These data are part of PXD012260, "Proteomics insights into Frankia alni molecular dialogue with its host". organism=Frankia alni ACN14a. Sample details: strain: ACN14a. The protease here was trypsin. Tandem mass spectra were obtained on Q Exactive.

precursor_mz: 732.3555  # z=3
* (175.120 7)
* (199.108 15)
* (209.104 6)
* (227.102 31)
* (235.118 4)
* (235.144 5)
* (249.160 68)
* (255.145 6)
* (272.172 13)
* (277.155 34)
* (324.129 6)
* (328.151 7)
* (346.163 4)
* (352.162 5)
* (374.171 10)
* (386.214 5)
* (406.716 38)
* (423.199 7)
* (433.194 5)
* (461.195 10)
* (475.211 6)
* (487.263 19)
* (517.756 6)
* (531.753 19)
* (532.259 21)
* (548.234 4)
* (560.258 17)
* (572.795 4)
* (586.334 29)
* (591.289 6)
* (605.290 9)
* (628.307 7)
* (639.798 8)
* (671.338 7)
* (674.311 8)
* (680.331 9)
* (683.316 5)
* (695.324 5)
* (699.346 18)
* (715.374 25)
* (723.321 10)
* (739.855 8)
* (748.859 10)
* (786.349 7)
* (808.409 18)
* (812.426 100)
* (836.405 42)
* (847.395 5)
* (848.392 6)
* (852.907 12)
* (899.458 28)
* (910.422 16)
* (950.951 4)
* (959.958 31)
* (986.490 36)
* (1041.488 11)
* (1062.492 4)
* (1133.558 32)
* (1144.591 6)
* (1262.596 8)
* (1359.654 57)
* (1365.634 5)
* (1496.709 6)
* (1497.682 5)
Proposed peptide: LYVDHAHPEFSSPEVTNPR - 0.99
Mods: none | Chemical formula: C98H143N27O31 | Calculated monoisotopic mass: 2194.0443 Da | Bonds covered: 18 of 18 | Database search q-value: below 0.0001 | Taxon: Frankia alni | Neutral mass: 2194.045 Da | Order not shown by the fragments: none
Peak assignments: {"y1": 175.12, "internal-PE-CO": 199.11, "internal-HA": 209.10, "internal-PE": 227.10, "internal-HP": 235.12, "a2": 249.16, "y2-NH3": 255.15, "y2": 272.17, "b2": 277.16, "internal-DHA": 324.13, "internal-HAH": 346.16, "internal-VDH": 352.16, "internal-PEF": 374.17, "y3": 386.21, "y7++": 406.72, "internal-VDHA": 423.20, "y4": 487.26, "b9++": 531.75, "b9++ M+1": 532.26, "internal-PEFSS": 548.23, "y5": 586.33, "b10++": 605.29, "b5": 628.31, "b11-H2O++": 639.80, "y12++": 680.33, "b12-H2O++": 683.32, "b6": 699.35, "y6": 715.37, "y13-H2O++": 739.86, "y13++": 748.86, "a7": 808.41, "y7": 812.43, "b7": 836.41, "y15++": 852.91, "y8": 899.46, "y16++": 910.42, "y17-H2O++": 950.95, "y17++": 959.96, "y9": 986.49, "y18++": 1041.49, "b9": 1062.49, "y10": 1133.56, "y11": 1262.60, "y12": 1359.65, "b12-H2O": 1365.63, "y13": 1496.71}